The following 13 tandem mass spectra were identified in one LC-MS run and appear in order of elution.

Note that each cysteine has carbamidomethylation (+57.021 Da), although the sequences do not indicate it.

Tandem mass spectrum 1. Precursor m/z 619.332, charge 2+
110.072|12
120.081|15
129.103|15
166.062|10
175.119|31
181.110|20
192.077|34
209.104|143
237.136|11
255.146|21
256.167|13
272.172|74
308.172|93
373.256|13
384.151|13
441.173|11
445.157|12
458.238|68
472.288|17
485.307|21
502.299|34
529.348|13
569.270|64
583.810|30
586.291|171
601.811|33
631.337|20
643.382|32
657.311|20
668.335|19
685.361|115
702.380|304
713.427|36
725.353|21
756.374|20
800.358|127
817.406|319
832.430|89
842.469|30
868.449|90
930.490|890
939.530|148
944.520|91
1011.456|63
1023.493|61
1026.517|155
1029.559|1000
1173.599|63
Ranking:
1. AHVLDAEEVVR (0.99)
Theoretical neutral mass: 1236.6463 Da | Matched intensity: 62% | Precursor neutral mass: 1236.649 Da | Order not fixed by the main ion series: none
Peak annotations: {"y1": 175.119, "y3": 373.256, "y4": 502.299, "y5": 631.337, "y6": 702.380, "y7": 817.406, "y8": 930.490, "y9": 1029.559, "y10(2+)": 583.810, "b2": 209.104, "b3": 308.172, "a2": 181.110, "internal-HV": 237.136, "internal-DAEE": 445.157, "imm H": 110.072}

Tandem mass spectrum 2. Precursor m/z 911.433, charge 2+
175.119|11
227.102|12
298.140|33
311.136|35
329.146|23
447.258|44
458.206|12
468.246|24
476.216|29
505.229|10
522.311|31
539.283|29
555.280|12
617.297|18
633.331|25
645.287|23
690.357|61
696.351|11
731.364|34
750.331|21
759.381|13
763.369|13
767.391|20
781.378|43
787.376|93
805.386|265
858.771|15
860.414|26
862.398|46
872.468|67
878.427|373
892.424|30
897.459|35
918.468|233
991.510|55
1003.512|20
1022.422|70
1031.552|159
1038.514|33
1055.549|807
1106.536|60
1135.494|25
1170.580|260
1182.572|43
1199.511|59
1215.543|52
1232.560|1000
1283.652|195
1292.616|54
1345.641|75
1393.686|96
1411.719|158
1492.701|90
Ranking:
1. EAESLWDIPPESYASK (0.90)
2. EAQFLPICSGLEEGDR as its M+1 isotope (0.05)
More than one sequence is compatible with the scan.
Theoretical neutral mass: 1820.8469 Da | Matched intensity: 13% | Precursor neutral mass: 1820.851 Da | Order not fixed by the main ion series: E1-L5, P10-E11, Y13-K16
Peak annotations, taking the likeliest candidate: {"y4": 468.246, "y5": 555.280, "y7": 781.378, "y8": 878.427, "y9": 991.510, "y10": 1106.536, "y11": 1292.616, "y7-H2O": 763.369, "y8-H2O": 860.414}
Another precursor seems to contribute: APEIQIDPNLVQEAER (2+, m/z 911.47): y1 175.119, b3 298.140, b5 539.283, b7 767.391, y9 1055.549, y10 1170.580, y11 1283.652, y12 1411.719

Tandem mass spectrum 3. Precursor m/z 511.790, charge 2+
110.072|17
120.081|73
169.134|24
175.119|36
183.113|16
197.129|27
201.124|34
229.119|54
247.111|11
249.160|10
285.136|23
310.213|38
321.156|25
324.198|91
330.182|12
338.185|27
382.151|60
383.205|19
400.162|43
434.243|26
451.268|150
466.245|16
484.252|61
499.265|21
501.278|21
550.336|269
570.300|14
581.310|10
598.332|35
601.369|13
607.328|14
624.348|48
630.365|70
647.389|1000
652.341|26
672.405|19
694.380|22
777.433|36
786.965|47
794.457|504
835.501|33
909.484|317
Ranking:
1. LDFPVLYR (0.99)
Theoretical neutral mass: 1021.5597 Da | Matched intensity: 82% | Precursor neutral mass: 1021.565 Da | Order not fixed by the main ion series: none
Peak annotations: {"y1": 175.119, "y2": 338.185, "y3": 451.268, "y4": 550.336, "y5": 647.389, "y5(2+)": 324.198, "y6": 794.457, "y7": 909.484, "b2": 229.119, "y2-NH3": 321.156, "y3-NH3": 434.243, "y5-NH3": 630.365, "y6-NH3": 777.433, "a2": 201.124, "internal-PV-CO": 169.134, "internal-PV": 197.129, "internal-PVL": 310.213, "imm F": 120.081}

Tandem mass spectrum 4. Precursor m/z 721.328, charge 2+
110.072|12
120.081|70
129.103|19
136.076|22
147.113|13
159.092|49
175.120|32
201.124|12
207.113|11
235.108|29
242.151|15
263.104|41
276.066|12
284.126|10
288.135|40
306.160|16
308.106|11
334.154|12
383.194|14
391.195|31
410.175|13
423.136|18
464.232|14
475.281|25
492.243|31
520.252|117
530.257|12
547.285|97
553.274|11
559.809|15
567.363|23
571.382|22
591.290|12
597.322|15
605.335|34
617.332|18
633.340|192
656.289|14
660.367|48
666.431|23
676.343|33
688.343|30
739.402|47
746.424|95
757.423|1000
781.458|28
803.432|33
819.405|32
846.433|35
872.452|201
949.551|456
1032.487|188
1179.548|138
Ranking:
1. FDFCDPLGVSER (0.99)
Theoretical neutral mass: 1440.6344 Da | Matched intensity: 55% | Precursor neutral mass: 1440.641 Da | Order not fixed by the main ion series: F1-D2, G8-V9, S10-E11
Peak annotations: {"y1": 175.120, "y3": 391.195, "y5": 547.285, "y6": 660.367, "y7": 757.423, "y8": 872.452, "y9": 1032.487, "y10": 1179.548, "b2": 263.104, "b3": 410.175, "y5-NH3": 530.257, "a2": 235.108, "internal-CD": 276.066, "internal-FC": 308.106, "internal-DPLG": 383.194, "internal-DFC": 423.136, "imm F": 120.081}
Another precursor seems to contribute: ASFWPADVHIIGK (2+, m/z 720.89): y1 147.113, y5 567.363, y6 666.431, y7 781.458, y9 949.551

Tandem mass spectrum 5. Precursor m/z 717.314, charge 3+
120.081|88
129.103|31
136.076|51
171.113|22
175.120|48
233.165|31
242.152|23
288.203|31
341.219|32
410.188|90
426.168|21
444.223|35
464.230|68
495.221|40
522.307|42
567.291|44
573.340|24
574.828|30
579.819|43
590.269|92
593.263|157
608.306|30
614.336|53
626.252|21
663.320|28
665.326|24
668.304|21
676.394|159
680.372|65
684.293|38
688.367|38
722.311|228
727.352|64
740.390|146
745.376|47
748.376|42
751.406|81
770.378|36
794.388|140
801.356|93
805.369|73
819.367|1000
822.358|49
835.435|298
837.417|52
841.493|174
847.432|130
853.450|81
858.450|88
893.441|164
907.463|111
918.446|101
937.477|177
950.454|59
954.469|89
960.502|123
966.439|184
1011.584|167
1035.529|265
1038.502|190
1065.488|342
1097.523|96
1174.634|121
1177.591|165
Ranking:
1. LFYDEAMQDAFPEEGTMR (0.90)
Theoretical neutral mass: 2148.9132 Da | Matched intensity: 29% | Precursor neutral mass: 2148.920 Da | Order not fixed by the main ion series: L1-E5, A6-A10, G15-M17
Peak annotations: {"y1": 175.120, "y4": 464.230, "y6": 722.311, "y7": 819.367, "y7(2+)": 410.188, "y8": 966.439, "b5": 668.304, "y7-H2O": 801.356, "a2": 233.165, "internal-FYD": 426.168, "imm F": 120.081, "imm Y": 136.076}

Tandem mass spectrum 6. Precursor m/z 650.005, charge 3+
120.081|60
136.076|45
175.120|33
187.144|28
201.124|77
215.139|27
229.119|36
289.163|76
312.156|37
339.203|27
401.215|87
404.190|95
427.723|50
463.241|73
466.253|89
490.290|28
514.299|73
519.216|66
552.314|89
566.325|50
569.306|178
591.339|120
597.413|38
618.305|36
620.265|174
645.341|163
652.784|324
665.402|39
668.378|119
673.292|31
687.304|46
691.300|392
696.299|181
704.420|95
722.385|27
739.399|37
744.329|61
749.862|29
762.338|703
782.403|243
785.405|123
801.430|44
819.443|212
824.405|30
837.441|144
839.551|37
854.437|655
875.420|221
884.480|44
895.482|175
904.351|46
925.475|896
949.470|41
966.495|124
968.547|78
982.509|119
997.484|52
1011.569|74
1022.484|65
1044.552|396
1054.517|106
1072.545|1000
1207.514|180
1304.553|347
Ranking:
1. VPQLNIGDEYDITELTK (0.90)
Theoretical neutral mass: 1946.9837 Da | Matched intensity: 13% | Precursor neutral mass: 1946.993 Da | Order not fixed by the main ion series: V1-N5, G7-D8, E14-K17
Peak annotations: {"y4": 490.290, "y5": 591.339, "y6": 704.420, "y7": 819.443, "y8": 982.509, "b5": 552.314, "b6": 665.402, "b8": 837.441, "b9": 966.495, "y7-H2O": 801.430, "y7-H2O(2+)": 401.215, "b9-NH3": 949.470, "imm Y": 136.076}
Another precursor seems to contribute: RLPSDVADAFLAATDDGGR (3+, m/z 649.65): y1 175.120, y3 289.163, y4 404.190, y5 519.216, b5 569.306, y6 620.265, b6 668.378, y7 691.300, y8 762.338, b8 854.437, y9 875.420, b9 925.475, b10 1072.545

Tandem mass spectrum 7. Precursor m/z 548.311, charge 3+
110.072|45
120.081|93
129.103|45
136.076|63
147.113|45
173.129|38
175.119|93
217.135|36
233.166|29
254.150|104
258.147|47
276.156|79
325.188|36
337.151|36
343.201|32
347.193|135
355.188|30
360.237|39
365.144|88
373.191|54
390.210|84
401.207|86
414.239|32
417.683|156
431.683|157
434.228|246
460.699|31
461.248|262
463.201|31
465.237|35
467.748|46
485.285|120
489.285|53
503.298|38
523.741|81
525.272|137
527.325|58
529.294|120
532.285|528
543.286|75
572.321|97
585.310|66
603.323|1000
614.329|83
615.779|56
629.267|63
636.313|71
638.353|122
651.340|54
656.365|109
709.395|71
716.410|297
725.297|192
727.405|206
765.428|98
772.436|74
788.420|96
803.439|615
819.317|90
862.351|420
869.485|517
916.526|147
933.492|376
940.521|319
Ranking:
1. LASAALEALSIAAASQR (0.99)
Theoretical neutral mass: 1641.9050 Da | Matched intensity: 48% | Precursor neutral mass: 1641.911 Da | Order not fixed by the main ion series: A2-A4, S15-Q16
Peak annotations: {"y1": 175.119, "y3": 390.210, "y4": 461.248, "y5": 532.285, "y6": 603.323, "y7": 716.410, "y8": 803.439, "y9": 916.526, "y16(2+)": 765.428, "b4": 343.201, "b5": 414.239, "b6": 527.325, "b7": 656.365, "b8": 727.405, "y3-NH3": 373.191, "y6-H2O": 585.310, "y10-H2O(2+)": 485.285, "b3-H2O": 254.150, "b4-H2O": 325.188, "b7-H2O": 638.353, "b8-H2O": 709.395, "internal-EALS": 401.207}

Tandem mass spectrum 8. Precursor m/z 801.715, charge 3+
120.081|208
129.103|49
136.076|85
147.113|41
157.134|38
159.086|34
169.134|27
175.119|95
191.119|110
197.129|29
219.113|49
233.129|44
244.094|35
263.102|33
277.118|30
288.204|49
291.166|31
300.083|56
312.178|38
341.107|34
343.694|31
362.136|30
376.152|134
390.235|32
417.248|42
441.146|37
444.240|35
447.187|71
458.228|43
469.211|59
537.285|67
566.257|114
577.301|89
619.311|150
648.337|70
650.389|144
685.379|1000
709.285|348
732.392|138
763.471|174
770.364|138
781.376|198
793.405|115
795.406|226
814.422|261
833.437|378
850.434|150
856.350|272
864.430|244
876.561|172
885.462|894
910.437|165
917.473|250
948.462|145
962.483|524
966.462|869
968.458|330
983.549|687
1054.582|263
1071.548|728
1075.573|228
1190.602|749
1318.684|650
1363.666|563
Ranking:
1. AIPYDAFDFYESVAEPYIHR (0.90)
Theoretical neutral mass: 2402.1219 Da | Matched intensity: 28% | Precursor neutral mass: 2402.123 Da | Order not fixed by the main ion series: A1-F9, Y10-V13, P16-I18
Peak annotations: {"y1": 175.119, "y2": 312.178, "y5": 685.379, "y6": 814.422, "y7": 885.462, "y11": 1363.666, "a2": 157.134, "internal-PYD": 376.152, "internal-PYDA": 447.187, "internal-PYDAFD": 709.285, "imm F": 120.081, "imm Y": 136.076}

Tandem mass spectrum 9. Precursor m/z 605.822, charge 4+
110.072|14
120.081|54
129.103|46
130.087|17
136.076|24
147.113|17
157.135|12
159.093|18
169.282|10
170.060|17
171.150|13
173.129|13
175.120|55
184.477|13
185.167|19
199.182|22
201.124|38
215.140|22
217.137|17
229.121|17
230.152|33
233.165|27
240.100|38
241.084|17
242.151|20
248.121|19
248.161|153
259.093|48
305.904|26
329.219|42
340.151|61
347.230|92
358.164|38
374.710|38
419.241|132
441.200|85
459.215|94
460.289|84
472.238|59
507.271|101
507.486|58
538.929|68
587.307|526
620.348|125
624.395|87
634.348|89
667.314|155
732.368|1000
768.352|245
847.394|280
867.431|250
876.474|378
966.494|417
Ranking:
1. AGGAHIIQQIVEDLKDPSEPFR (0.90)
Theoretical neutral mass: 2419.2496 Da | Matched intensity: 45% | Precursor neutral mass: 2419.259 Da | Order not fixed by the main ion series: A1-I6, I10-K15, P17-E19, P20-F21
Peak annotations: {"y1": 175.120, "y3": 419.241, "y6": 732.368, "y7": 847.394, "b6": 507.271, "b7": 620.348, "b8(2+)": 374.710, "b9": 876.474, "internal-VE-CO": 201.124, "internal-VE": 229.121, "internal-IQ": 242.151, "internal-EDL-H2O": 340.151, "internal-EDL": 358.164, "internal-DLKD": 472.238, "imm H": 110.072, "imm F": 120.081}

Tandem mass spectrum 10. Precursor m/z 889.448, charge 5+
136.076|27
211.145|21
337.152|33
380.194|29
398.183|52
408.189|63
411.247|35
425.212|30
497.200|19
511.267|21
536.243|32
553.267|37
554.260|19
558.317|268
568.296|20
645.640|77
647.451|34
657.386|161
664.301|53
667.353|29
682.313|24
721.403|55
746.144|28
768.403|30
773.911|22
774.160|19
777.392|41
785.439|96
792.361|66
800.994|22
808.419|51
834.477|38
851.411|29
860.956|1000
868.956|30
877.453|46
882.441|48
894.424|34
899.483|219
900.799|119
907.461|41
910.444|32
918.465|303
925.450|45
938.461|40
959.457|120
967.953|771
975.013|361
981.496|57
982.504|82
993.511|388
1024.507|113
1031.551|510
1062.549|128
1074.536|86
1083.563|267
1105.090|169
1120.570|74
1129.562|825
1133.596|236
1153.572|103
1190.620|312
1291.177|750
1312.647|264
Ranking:
1. EAGPAQQQQEEGVLPYHPLLPLLPHDCISYYNQVFHVR (0.90)
Theoretical neutral mass: 4442.1906 Da | Matched intensity: 51% | Precursor neutral mass: 4442.204 Da | Order not fixed by the main ion series: E1-Q6, Q8-L14, P15-H17, P18-L20, P21-L22, P24-I28, S29-Y30, H36-R38
Peak annotations: {"y3": 411.247, "y4": 558.317, "y5": 657.386, "y6": 785.439, "y7": 899.483, "y8": 1062.549, "y10": 1312.647, "y15(2+)": 967.953, "y15(3+)": 645.640, "y16(2+)": 1024.507, "y18(2+)": 1129.562, "y21(2+)": 1291.177, "y24(3+)": 993.511, "b6": 554.260, "b7": 682.313, "y18-H2O(2+)": 1120.570, "b4-H2O": 337.152, "b5-H2O": 408.189, "b6-H2O": 536.243, "b7-H2O": 664.301, "b8-H2O": 792.361, "internal-LP": 211.145, "internal-PYH": 398.183, "internal-LPYH": 511.267, "internal-PLLPLL": 647.451, "internal-PYHPLL": 721.403, "imm Y": 136.076}

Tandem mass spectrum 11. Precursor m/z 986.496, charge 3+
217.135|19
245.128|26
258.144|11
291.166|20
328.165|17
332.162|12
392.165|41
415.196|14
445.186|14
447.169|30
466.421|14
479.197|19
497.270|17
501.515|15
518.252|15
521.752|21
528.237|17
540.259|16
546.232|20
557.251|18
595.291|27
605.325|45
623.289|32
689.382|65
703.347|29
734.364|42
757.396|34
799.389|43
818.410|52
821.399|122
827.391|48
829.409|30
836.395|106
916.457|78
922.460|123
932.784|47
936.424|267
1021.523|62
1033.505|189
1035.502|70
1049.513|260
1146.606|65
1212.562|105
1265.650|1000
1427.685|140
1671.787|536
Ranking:
1. TSEEVLTGVSGLIPFTNYLDSEGGSISGK (0.90)
Theoretical neutral mass: 2956.4553 Da | Matched intensity: 50% | Precursor neutral mass: 2956.466 Da | Order not fixed by the main ion series: T1-E4, L6-V9, S10-I13, P14-F15, T16-N17, G23-I26, S27-K29
Peak annotations: {"y3": 291.166, "y7": 605.325, "y8": 734.364, "y9": 821.399, "y10": 936.424, "y11": 1049.513, "y12": 1212.562, "y14": 1427.685, "y16": 1671.787, "y16(2+)": 836.395, "y20(2+)": 1021.523, "b4": 447.169, "b5": 546.232, "b9": 916.457, "y16-H2O(2+)": 827.391, "b5-H2O": 528.237, "b8-H2O": 799.389, "internal-PF-CO": 217.135, "internal-PF": 245.128, "internal-TGV": 258.144}

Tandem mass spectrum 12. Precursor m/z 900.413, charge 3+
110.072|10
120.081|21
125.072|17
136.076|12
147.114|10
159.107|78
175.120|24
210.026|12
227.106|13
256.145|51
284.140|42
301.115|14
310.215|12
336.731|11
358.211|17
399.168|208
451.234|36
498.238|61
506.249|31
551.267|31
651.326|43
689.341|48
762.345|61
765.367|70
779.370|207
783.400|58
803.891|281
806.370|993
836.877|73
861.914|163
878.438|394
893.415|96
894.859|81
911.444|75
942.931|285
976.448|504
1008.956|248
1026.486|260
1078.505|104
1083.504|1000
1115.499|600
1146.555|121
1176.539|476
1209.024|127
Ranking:
1. SVPWDVMVDM[Oxidation]FLWRDPEEFER (0.90)
Theoretical neutral mass: 2698.2196 Da | Matched intensity: 47% | Precursor neutral mass: 2698.217 Da | Order not fixed by the main ion series: S1-W4, D5-M7, D9-D15, P16-E18, F19-E20
Peak annotations: {"y1": 175.120, "y3": 451.234, "y6": 806.370, "y13(2+)": 893.415, "y14(2+)": 942.931, "y17(2+)": 1115.499, "y17-CH4SO(2+)": 1083.504, "internal-PWD": 399.168, "internal-VPWD": 498.238, "imm F": 120.081}

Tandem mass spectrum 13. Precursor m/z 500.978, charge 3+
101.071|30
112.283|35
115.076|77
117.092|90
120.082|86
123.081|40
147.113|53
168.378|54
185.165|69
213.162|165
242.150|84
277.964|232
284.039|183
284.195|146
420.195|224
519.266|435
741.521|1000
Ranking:
1. FSNAVLQALVVLVK (0.90)
Theoretical neutral mass: 1499.9076 Da | Matched intensity: 76% | Precursor neutral mass: 1499.912 Da | Order not fixed by the main ion series: F1-A4, L6-Q7, A8-V13
Peak annotations: {"y1": 147.113, "y7": 741.521, "b4": 420.195, "b5": 519.266, "internal-VL-CO": 185.165, "internal-VL": 213.162, "internal-LQ": 242.150, "internal-AVL": 284.195, "imm Q": 101.071, "imm F": 120.082}

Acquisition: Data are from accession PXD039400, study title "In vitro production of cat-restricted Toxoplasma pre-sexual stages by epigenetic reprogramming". The study's record names Homo sapiens and Toxoplasma gondii RH. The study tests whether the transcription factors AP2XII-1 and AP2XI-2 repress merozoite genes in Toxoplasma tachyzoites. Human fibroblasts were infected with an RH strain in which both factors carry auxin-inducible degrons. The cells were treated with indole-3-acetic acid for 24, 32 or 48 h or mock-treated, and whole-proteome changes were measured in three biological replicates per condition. Infected human fibroblasts were lysed in cell lysis buffer. Proteins were stacked on a NuPAGE gel and digested in-gel with trypsin. NanoLC-MS/MS used a 200 cm µPAC column, a 360-min gradient and a Q Exactive HF. Recorded for this sample: strain: RH AP2XII-1 mAID / AP2XI-2 mAID; material: infected human foreskin fibroblast cells; genotype: AP2XII-1 and AP2XI-2 conditional double knockdown (auxin-inducible degron); treatment: indole-3-acetic acid (AP2 depletion); time: 48 h; medium: DMEM with 10% fetal bovine serum. Peptides were generated by digestion with trypsin. The instrument used was Q Exactive HF.